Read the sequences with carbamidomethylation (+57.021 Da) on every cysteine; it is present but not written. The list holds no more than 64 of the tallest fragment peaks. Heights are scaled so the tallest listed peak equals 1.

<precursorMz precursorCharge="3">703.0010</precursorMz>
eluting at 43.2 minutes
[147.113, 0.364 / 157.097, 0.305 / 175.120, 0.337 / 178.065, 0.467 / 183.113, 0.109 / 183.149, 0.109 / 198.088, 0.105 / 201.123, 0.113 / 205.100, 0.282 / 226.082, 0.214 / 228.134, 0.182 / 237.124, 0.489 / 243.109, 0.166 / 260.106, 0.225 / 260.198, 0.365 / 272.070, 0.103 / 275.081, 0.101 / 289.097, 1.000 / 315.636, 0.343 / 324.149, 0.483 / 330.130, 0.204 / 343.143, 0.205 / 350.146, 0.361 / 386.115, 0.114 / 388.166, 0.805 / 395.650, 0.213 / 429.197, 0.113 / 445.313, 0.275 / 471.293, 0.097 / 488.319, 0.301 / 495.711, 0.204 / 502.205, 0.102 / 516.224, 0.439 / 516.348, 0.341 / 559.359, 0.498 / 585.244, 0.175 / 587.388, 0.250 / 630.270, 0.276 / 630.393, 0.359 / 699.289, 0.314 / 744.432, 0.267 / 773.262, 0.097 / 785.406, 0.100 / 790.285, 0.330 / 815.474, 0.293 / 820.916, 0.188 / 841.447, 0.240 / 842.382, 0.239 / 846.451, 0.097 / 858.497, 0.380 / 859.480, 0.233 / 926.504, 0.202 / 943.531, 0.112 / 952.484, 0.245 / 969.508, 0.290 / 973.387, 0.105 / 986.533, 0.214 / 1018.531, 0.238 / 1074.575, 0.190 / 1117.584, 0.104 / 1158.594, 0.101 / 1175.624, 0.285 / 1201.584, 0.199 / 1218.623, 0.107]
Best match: CQVQNCVTMQNNAAGK[+43.0058]LK
Estimated confidence: 90%
Modifications: carbamylation on K16
Molecular formula: C83H143N29O29S3
Calculated mass: 2105.9769 Da
Explained intensity: 46%
Protein match: Sushi domain-containing protein (DPMN_100300, A0A9D4LH93)
Residues: 305-322
Organism: Dreissena polymorpha
Stretches of unproven order: C1-Q2, Q10-N11, G15-K16
Fragment ions: y1 (147.113), y2 (260.198), y4 (488.319), y5 (559.359), y6 (630.393), y7 (744.432), y9 (986.533), y10 (1117.584), y11 (1218.623), b2 (289.097), b3 (388.166), b4 (516.224), b5 (630.270), b6 (790.285), y4-NH3 (471.293), y8-NH3 (841.447), y9-NH3 (969.508), y11-NH3 (1201.584), b2-NH3 (272.070), b6-NH3 (773.262), b8-NH3 (973.387), internal VT-H2O (183.113), internal VT (201.123), internal QV (228.134), internal QN (243.109), internal CV (260.106), internal NC (275.081), internal VQNC (502.205)

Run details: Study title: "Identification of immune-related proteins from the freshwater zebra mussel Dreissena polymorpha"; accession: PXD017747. This one is from Dreissena polymorpha. Proteins were proteolysed with trypsin. Recorded on Q Exactive HF.